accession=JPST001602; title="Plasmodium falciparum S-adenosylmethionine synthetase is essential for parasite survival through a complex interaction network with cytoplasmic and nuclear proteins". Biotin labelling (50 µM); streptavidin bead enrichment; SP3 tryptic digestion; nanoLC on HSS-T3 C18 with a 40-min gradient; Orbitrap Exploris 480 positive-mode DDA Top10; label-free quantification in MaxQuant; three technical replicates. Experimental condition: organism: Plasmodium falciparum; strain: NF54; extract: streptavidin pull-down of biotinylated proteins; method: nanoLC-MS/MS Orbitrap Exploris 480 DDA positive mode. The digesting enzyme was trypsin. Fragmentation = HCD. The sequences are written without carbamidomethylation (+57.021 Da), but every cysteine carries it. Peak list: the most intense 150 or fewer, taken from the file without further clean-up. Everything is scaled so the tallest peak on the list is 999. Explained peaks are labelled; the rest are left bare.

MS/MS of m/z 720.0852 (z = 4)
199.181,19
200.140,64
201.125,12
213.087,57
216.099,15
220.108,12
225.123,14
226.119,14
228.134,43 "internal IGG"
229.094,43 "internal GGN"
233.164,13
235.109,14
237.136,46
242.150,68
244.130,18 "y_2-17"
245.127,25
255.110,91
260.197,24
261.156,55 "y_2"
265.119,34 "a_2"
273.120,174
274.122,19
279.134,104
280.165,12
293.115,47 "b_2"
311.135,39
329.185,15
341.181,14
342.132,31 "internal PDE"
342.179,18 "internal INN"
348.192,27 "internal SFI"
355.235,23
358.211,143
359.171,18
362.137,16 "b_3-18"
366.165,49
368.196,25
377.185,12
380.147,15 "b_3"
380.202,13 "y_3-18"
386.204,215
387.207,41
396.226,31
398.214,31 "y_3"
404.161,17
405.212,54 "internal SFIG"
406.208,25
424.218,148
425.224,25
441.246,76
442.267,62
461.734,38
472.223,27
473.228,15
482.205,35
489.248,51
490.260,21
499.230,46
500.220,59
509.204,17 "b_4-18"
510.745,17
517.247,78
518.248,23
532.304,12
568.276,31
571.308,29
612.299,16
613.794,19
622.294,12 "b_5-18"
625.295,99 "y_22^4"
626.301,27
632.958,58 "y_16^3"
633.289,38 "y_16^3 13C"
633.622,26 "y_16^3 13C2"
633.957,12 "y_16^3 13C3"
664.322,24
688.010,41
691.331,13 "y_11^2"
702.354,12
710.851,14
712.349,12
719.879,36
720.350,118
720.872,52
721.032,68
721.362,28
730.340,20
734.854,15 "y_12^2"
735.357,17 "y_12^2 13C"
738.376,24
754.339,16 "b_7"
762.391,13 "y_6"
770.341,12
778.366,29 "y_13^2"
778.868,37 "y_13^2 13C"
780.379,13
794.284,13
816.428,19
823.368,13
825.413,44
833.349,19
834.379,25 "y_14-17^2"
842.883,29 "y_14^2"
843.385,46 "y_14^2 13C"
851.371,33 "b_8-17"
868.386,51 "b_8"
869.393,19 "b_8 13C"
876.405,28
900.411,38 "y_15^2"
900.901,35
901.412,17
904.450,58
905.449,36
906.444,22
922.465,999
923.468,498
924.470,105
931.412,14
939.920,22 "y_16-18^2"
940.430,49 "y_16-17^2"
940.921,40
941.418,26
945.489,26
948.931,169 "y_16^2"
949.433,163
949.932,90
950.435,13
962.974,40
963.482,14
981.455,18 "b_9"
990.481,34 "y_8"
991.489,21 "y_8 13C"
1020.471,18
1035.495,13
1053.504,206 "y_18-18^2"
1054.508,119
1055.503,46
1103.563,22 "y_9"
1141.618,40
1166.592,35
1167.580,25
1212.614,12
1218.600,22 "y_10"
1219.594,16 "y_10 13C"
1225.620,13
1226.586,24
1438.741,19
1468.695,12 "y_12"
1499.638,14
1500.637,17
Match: YESFIGGNIPDESSYDINNHNIHNK
Match confidence: very strong
Chemical formula: C125H181N35O44 | Theoretical neutral mass: 2876.3002 Da | Order taken from the database: Y1-E2, F4-G7, H20-I22, N24-K25
Probably mixed in: VHNDEKPEAPVENVVEDLK, 3+, precursor 721.03. Ions: 237.14 is b_2; 260.20 is y_2; 945.49 is y_8; 949.43 is b_8; 1020.47 is b_9; 1141.62 is y_10; 1438.74 is y_13